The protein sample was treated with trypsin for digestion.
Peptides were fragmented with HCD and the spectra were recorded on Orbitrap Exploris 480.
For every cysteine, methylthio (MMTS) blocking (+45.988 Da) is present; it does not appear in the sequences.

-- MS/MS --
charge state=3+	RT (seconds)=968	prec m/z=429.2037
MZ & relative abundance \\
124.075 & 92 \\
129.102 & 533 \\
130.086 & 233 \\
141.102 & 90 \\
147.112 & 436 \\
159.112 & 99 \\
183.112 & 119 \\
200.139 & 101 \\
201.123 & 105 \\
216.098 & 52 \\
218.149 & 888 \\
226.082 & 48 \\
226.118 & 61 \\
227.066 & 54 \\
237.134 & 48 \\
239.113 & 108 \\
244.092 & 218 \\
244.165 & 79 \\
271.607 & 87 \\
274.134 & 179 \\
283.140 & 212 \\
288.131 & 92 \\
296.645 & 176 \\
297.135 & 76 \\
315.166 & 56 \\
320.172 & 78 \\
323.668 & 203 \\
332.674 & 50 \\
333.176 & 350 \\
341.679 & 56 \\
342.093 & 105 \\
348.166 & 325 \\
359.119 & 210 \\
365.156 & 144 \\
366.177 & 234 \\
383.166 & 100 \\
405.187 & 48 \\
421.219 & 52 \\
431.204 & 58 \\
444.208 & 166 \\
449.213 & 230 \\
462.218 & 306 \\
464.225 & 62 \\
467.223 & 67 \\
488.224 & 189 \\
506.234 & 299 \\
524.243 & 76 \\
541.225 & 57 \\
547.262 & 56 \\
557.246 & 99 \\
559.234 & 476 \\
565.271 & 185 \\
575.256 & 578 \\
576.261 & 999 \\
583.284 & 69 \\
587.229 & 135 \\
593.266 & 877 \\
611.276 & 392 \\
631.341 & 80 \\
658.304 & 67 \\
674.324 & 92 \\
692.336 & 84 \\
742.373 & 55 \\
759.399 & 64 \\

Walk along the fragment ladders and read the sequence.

Precursor (3+) at m/z 429.2037: neutral mass 1284.589 Da.

y series | from C-terminus | start H2O + H+ (19.018):
y1 147.112: +128.094 = K
y2 218.149: +71.037 = A
y3 333.176: +115.027 = D
y4 462.218: +129.042 = E
y5 576.261: +114.043 = N
Delta mass, final y ion to intact peptide (MH+): 709.34 = an unassigned stretch

b ions read from the N-terminal end; the starting point is a proton (1.007):
b(n) 366.177: +365.170 = an unassigned stretch
b(n) 467.223: +101.046 = T
b(n) 524.243: +57.020 = G
b(n) 611.276: +87.033 = S

Between the cleavages of b 611.276 and y 576.261, by the precursor mass: 99.07 = V

What the steps support is [365.170 Da]TGSVNEDAK; they leave the rest open.

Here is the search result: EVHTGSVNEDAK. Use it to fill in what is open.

Gap 365.170 -> EVH (365.170)
Its calculated mass is 1284.595 Da, and the precursor gives 1284.589.

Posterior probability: 99%
Peak labels: y1 at 147.11 | y2 at 218.15 | y3 at 333.18 | y4 at 462.22 | y5 at 576.26 | b3 at 366.18 | b4 at 467.22 | b5 at 524.24 | b6 at 611.28 | y1-H2O at 129.10 | y1-NH3 at 130.09 | y2-H2O at 200.14 | y3-H2O at 315.17 | y4-H2O at 444.21 | y5-NH3 at 559.23 | y6-NH3 at 658.30 | b3-H2O at 348.17 | b4-H2O at 449.21 | b5-H2O at 506.23 | b6-H2O at 593.27 | b6-H2O^2 at 297.14 | b7-H2O at 692.34 | a2 at 201.12 | a6 at 583.28 | int NE-CO at 216.10 | int NE-H2O at 226.08 | int VH at 237.13 | int HT at 239.11 | int NE at 244.09 | int NED at 359.12 | int HTGS at 383.17